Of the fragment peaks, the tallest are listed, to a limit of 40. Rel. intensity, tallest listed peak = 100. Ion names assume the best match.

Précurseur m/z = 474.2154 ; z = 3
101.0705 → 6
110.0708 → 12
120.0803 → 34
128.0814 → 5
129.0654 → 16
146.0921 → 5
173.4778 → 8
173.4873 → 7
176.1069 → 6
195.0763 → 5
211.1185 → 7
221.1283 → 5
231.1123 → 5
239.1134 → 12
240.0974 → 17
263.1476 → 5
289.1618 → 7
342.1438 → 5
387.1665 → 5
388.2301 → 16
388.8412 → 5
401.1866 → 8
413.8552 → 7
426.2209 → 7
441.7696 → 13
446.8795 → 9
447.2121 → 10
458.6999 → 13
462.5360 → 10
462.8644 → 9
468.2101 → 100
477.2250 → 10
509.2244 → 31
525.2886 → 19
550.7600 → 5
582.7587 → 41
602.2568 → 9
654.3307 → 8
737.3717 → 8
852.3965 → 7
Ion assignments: y3 +NRV (388.2301), y4 +H (525.2886), y4++ (263.1476), y5 +E (654.3307), y6++ +M(+15.99) (401.1866), y7++ +D (458.6999), y8++ +T (509.2244), y9++ +F (582.7587), y9+++ (388.8412), y6-CH4SO (737.3717), y7-CH4SO (852.3965), y8-CH4SO++ (477.2250), y9-CH4SO++ (550.7600), b2-H2O (239.1134), b2-NH3 (240.0974), b3-NH3 (387.1665), b5-H2O (602.2568), a1 (101.0705), p-H2O+++ (468.2101), imm. H (110.0708), imm. F (120.0803)
Candidate peptides: {"QQFTDM(+15.99)EHNRV": "confident, 99%"}
Mods: oxidation on M6 | Molecular formula: C58H89N19O21S | Calculated monoisotopic mass: 1419.6201 Da | Precursor error: +3.0 ppm | Share of listed intensity explained: 72% | Cleavages seen: 7 of 10 | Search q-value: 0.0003 | Precursor neutral mass: 1419.624 Da | Order taken from the database: N9-V11

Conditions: The sample analysed here came from Homo sapiens. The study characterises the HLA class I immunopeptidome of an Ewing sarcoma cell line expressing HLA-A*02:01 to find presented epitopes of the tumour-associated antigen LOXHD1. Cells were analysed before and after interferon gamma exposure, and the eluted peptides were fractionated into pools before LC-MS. The sample: run type: fraction series; strain: SK-N-MC expressing HLA-A*02:01; material: cells; health: Ewing sarcoma; treatment: interferon gamma; dose: 100 IU/mL; time: 24 h; extract: HLA class I peptides (bb7.2 immunoprecipitation); fraction: 4. The peptides were analyzed without enzymatic digestion. How were the spectra acquired? On Orbitrap Fusion, using HCD.